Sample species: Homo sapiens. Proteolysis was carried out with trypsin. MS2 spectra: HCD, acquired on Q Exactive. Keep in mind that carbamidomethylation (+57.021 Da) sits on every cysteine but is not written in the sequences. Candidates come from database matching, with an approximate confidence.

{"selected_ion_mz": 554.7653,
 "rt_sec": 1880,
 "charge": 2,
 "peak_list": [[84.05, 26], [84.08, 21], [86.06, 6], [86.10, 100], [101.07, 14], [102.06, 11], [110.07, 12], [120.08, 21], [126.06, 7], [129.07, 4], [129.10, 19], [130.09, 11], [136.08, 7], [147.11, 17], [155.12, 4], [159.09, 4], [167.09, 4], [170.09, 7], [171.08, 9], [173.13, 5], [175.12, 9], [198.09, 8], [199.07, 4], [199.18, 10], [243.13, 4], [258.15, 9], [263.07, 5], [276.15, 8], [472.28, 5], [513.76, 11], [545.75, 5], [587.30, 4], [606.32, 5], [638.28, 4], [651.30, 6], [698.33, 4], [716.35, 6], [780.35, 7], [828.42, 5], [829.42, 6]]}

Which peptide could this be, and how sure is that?
QSLEDM(+15.99)LEK - 0.99

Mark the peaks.
86.10 imm L/I, 84.05 imm E-H2O, 84.08 imm K-NH3, 129.10 y1-H2O, 147.11 y1, 101.07 a1, 130.09 y1-NH3, 102.06 imm E, 258.15 y2-H2O, 276.15 y2, 198.09 b2-H2O, 780.35 y6, 829.42 y7-CH4SO, 651.30 y5, 716.35 y6-CH4SO, 545.75 p-H2O²⁺, 263.07 int. DM(+15.99), 243.13 int. LE, 587.30 y5-CH4SO, 199.07 b2-NH3